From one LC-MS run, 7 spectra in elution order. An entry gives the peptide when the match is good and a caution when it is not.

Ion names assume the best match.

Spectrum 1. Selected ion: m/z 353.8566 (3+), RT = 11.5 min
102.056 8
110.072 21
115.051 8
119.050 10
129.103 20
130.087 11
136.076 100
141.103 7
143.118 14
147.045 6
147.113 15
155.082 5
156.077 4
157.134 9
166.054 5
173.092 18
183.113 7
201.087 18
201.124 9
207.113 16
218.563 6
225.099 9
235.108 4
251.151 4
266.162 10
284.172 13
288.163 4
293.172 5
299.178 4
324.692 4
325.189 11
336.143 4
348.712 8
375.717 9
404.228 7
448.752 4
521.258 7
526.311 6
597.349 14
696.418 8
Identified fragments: 147.11: y(1) +K | 284.17: y(2) +H | 526.31: y(3) +K(gg) | 597.35: y(4) +A | 299.18: y(4)++ | 696.42: y(5) +V | 348.71: y(5)++ | 448.75: y(7)++ +AE | 235.11: b(2) +YA | 129.10: y(1)-H2O | 130.09: y(1)-NH3 | 266.16: y(2)-H2O | 404.23: y(6)-H2O++ | 207.11: a(2) | 173.09: int. AE-CO | 201.09: int. AE | 102.06: imm(E) | 110.07: imm(H) | 136.08: imm(Y)
Top candidate: YAEVAK(gg)HK
Assignment confidence: confident, 98%
Alternatives: -
Molecular formula: C47H74N14O14
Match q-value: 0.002
Protein's organism: Homo sapiens

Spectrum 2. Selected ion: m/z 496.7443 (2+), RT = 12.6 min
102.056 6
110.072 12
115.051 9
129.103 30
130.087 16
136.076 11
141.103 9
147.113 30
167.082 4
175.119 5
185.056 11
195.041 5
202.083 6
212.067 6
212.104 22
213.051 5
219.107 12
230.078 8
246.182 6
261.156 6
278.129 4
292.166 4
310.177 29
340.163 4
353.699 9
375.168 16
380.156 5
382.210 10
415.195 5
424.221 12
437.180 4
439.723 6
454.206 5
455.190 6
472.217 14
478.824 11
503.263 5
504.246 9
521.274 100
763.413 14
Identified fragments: 147.11: y(1) +K | 310.18: y(2) +Y | 424.22: y(3) +N | 521.27: y(4) +P | 763.41: y(5) +K(gg) | 382.21: y(5)++ | 230.08: b(2) +DN | 472.22: b(3) +K(gg) | 129.10: y(1)-H2O | 130.09: y(1)-NH3 | 292.17: y(2)-H2O | 503.26: y(4)-H2O | 504.25: y(4)-NH3 | 212.07: b(2)-H2O | 213.05: b(2)-NH3 | 454.21: b(3)-H2O | 455.19: b(3)-NH3 | 202.08: a(2) | 212.10: int. PN | 375.17: int. PNY | 136.08: imm(Y)
Top candidate: DNK(gg)PNYK
Assignment confidence: fairly confident, 95%
Alternatives: -
Molecular formula: C42H65N13O15
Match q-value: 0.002
Protein's organism: Homo sapiens

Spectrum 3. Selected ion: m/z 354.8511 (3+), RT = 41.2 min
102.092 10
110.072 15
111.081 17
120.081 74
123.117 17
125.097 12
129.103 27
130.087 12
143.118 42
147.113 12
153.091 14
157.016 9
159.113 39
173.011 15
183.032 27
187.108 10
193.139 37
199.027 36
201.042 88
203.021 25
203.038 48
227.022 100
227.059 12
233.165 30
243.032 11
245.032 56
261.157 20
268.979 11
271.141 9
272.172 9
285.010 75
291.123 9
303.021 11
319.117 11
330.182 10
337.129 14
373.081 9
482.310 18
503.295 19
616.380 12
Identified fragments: nothing assigned
Top candidate: not identified

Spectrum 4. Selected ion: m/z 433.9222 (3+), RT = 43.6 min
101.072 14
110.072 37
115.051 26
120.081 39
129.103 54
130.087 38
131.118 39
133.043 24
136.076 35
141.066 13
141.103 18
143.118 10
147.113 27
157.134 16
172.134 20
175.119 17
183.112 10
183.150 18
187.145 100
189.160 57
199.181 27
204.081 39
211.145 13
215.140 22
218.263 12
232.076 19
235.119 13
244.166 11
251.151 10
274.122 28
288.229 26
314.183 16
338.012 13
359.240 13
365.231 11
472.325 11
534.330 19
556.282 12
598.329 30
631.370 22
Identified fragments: nothing assigned
Top candidate: unknown

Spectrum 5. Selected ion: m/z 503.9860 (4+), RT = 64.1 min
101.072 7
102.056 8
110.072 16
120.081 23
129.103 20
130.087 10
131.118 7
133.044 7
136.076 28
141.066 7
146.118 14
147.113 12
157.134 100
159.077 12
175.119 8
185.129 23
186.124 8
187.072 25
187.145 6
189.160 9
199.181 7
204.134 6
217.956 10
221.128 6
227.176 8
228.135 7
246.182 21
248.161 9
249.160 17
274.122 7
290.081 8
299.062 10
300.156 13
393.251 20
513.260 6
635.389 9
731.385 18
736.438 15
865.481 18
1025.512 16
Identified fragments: nothing assigned
Top candidate: unidentified

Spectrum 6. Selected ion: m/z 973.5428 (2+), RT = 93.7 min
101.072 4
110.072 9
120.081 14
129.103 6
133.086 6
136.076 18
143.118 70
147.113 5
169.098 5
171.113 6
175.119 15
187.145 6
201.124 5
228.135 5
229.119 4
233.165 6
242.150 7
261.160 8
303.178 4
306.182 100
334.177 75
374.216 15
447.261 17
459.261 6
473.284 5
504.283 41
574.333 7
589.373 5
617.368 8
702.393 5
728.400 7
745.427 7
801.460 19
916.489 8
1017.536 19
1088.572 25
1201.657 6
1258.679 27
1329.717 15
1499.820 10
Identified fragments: 147.11: y(1) +K | 447.26: y(4) +GKD | 504.28: y(5) +G | 617.37: y(6) +I | 242.15: b(2) +QL | 1017.54: b(9) | 1258.68: b(11) +QI | 1329.72: b(12) +A | 1499.82: b(14) +IG | 129.10: y(1)-H2O | 101.07: a(1) | 228.14: int. IGG | 120.08: imm(F)
Top candidate: QLTIFNTQAQIAIGGKDK
Assignment confidence: leaning, 70%
Alternatives: something else, doubtful, 30%

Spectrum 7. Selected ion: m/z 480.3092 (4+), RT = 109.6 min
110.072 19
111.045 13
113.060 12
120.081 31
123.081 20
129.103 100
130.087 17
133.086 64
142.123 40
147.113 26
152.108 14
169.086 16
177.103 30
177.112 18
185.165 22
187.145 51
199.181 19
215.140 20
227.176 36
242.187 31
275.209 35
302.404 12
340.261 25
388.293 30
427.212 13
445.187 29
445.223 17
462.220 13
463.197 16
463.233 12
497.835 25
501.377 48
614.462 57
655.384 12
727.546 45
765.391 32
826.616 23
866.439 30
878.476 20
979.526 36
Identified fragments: nothing assigned
Top candidate: no peptide assigned

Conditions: Source organism: Homo sapiens. The study develops a data-independent acquisition workflow for antibody-enriched diGly (ubiquitin remnant) peptides and applies it to TNF signaling and the circadian ubiquitinome in human cell lines. Sample details: strain: U2OS; material: cells; treatment: MG132 (proteasome inhibitor); dose: 10 µM; time: 4 h; medium: DMEM with 10% fetal bovine serum; extract: diGly (K-ε-GG) antibody enrichment; fraction: pool P2. Peptides were produced with trypsin as the protease. MS/MS on Q Exactive, fragmentation by HCD.